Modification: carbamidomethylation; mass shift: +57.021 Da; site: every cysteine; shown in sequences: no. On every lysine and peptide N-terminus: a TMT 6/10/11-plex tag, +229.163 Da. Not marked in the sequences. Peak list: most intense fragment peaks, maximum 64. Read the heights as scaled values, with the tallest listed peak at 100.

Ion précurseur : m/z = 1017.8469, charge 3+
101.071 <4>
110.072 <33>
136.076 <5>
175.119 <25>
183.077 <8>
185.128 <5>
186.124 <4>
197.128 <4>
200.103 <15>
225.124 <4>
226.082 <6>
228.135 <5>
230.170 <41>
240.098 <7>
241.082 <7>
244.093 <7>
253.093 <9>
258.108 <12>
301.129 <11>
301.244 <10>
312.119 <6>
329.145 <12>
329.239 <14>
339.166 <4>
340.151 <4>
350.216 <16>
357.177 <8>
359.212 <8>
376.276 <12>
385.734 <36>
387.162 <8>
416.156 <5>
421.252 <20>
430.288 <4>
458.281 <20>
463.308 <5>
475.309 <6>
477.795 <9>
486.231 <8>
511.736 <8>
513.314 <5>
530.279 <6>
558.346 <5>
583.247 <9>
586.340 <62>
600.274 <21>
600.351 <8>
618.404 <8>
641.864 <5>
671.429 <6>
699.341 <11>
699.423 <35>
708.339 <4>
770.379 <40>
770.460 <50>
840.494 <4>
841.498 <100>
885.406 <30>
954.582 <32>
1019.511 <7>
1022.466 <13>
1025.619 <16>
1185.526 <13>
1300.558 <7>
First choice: VEQIAAIAQELNELDYHDAVNVN[-17.0265]DR (55%); else VEQIAAIAQELNELDYHDAVN[-17.0265]VNDR (15%)
Measured neutral mass: 3050.519 Da
Peak assignments for the first candidate: Imm-Q at 101.071, Imm-H at 110.072, Imm-Y at 136.076, y1 at 175.119, int IA at 185.128, int AQ at 200.103, int NE-H2O at 226.082, int LN at 228.135, intact tag at 230.170, int EQ-H2O at 240.098, int NE at 244.093, int HD at 253.093, int EQ at 258.108, int YH at 301.129, a1 at 301.244, int VN[-17.0265]D at 312.119, int AQE at 329.145, b1 at 329.239, int ELN-H2O at 339.166, int ELN at 357.177, y3 at 387.162, int DYH at 416.156, a2 at 430.288, b2 at 458.281, y4 at 486.231, y9++ at 511.736, a3 at 558.346, y5-NH3 at 583.247, b3 at 586.340, y5 at 600.274, a4 at 671.429, y6 at 699.341, b4 at 699.423, y7 at 770.379, b5 at 770.460, b6 at 841.498, y8 at 885.406, b7 at 954.582, y9 at 1022.466, b8 at 1025.619, y10 at 1185.526, y11 at 1300.558

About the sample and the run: Species: Mus musculus. Conditions of this sample: strain: C57BL/6 background; material: tibialis anterior muscle; health: mixed: healthy and Duchenne muscular dystrophy models; time: 80 weeks of age; multiplexed genotypes: wild type, mdx, mdx52 (3 mice each); fraction: IEF fraction 15. Proteolytic enzyme: trypsin. Which instrument and fragmentation? Q Exactive and HCD.